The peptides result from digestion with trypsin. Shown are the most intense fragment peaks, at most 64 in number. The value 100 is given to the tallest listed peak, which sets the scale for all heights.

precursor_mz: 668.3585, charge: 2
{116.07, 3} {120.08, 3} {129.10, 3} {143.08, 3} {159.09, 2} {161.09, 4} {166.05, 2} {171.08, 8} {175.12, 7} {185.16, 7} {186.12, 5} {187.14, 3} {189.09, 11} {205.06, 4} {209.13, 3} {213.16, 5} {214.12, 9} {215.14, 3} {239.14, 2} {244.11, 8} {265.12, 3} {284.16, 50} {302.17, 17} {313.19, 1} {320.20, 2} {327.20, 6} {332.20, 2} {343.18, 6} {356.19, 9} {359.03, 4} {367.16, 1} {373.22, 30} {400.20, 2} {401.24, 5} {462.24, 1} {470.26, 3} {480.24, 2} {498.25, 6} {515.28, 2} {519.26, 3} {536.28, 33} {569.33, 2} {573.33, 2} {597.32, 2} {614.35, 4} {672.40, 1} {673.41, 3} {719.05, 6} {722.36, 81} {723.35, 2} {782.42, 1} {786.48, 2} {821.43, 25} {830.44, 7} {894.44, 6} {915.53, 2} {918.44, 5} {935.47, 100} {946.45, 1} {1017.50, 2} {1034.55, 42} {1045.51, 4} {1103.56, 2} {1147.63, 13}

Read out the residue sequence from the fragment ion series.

The precursor m/z of 668.3585 at charge 2+ translates to a neutral mass of 1334.702 Da.

Reading from the C-terminal end, the y series starts at water plus a proton (19.018):
y1 175.12: +156.10 = R
y3 373.22: +198.10 = a gap that may be P + T (this step gives no order)
y4 536.28: +163.06 = Y
y5 722.36: +186.08 = W
y6 821.43: +99.07 = V
y7 935.47: +114.04 = N
y8 1034.55: +99.08 = V
y9 1147.63: +113.08 = L/I
End of the y ladder to MH+: 188.08 = a gap that may be G + M, or S + T (this step gives no order)

The b ladder begins at 1.007 (a proton) and is read from the N-terminus:
b2 189.09: +188.08 = a gap that may be S + T (this step gives no order)
b3 302.17: +113.08 = L/I
b4 401.24: +99.07 = V
b5 515.28: +114.04 = N
b6 614.35: +99.07 = V

The steps fix <gap 188.08>LVNVWY<gap 198.10>R, where a mass stands for residues that they leave open. L = Leu or Ile.

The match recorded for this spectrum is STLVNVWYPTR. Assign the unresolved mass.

188.08 = ST (calculated 188.080)
198.10 = PT (calculated 198.100)
The peptide's calculated mass is 1334.698 Da.

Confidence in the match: confident
What each peak is:
| m/z | ion |
|---|---|
| 159.09 | immonium W |
| 161.09 | a2 |
| 171.08 | b2-18 |
| 175.12 | y1 |
| 185.16 | int(LV-28) |
| 186.12 | int(VN-28) |
| 187.14 | int(TL-28) |
| 189.09 | b2 |
| 213.16 | int(LV) |
| 214.12 | int(VN) |
| 215.14 | int(TL) |
| 284.16 | b3-18 |
| 302.17 | b3 |
| 313.19 | int(VNV) |
| 327.20 | int(LVN) |
| 356.19 | y3-17 |
| 373.22 | y3 |
| 400.20 | int(NVW) |
| 401.24 | b4 |
| 498.25 | b5-17 |
| 515.28 | b5 |
| 519.26 | y4-17 |
| 536.28 | y4 |
| 614.35 | b6 |
| 722.36 | y5 |
| 782.42 | b7-18 |
| 821.43 | y6 |
| 918.44 | y7-17 |
| 935.47 | y7 |
| 1034.55 | y8 |
| 1147.63 | y9 |